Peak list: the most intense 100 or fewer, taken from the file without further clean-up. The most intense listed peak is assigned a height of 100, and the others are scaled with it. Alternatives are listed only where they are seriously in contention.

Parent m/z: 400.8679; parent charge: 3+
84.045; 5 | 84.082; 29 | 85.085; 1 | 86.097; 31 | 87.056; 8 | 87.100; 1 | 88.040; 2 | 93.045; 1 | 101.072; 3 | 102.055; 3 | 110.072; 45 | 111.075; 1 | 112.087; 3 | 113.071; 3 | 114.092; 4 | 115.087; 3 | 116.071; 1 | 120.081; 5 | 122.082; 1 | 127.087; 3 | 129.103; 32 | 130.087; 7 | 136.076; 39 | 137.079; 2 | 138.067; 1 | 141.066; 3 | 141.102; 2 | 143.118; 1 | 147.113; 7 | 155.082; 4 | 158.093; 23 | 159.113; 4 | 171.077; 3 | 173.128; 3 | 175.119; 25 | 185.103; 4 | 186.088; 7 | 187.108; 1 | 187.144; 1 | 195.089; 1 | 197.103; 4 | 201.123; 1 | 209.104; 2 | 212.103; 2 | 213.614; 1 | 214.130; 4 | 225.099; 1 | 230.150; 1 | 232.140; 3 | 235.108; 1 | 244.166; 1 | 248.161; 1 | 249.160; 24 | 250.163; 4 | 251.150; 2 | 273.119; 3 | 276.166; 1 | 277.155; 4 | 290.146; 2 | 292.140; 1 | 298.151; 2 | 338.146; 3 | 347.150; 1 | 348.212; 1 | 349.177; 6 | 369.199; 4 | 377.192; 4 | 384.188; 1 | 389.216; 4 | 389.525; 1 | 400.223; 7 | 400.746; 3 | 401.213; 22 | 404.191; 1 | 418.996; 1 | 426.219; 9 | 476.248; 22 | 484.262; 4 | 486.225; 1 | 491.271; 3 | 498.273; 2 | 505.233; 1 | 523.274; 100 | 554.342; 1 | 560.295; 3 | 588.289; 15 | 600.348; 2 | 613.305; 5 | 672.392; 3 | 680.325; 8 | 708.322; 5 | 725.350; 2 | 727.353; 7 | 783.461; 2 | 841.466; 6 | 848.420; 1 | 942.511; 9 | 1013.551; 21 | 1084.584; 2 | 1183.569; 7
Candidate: GRYPNHSVDR
Est. probability: 0.99
Modified residues: none | Elemental formula: C50H77N19O16 | Calculated mass: 1199.5796 Da | Error: +1.9 ppm | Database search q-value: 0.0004 | Protein: Scaffold attachment factor B1 (Safb, D3YXK2) | Organism: Mus musculus | Measured neutral mass: 1199.582 Da | Order not fixed by the main ion series: G1-R2
Peak assignments: 87.056 (imm. N), 88.040 (imm. D), 110.072 (imm. H), 111.075 (imm. H iso1), 112.087 (imm. R-NH3), 136.076 (imm. Y), 137.079 (imm. Y iso1), 158.093 (y1-NH3), 175.119 (y1), 197.103 (b2-NH3), 214.130 (b2), 273.119 (y2-NH3), 290.146 (y2), 298.151 (y5-H2O 2+), 377.192 (b3), 389.216 (y3), 404.191 (y7-NH3 2+), 476.248 (y4), 505.233 (b9-NH3 2+), 560.295 (a5), 588.289 (b5), 613.305 (y5), 708.322 (b6-NH3), 725.350 (b6), 727.353 (y6)

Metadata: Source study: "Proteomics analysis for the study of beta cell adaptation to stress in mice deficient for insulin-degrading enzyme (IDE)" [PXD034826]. This sample is of Mus musculus origin. Sample details: strain: NOD; material: pancreatic islets. Proteolysis was carried out with trypsin. The peptides were measured on timsTOF. Fragments with a clear isotope pattern were recalculated as singly charged ions.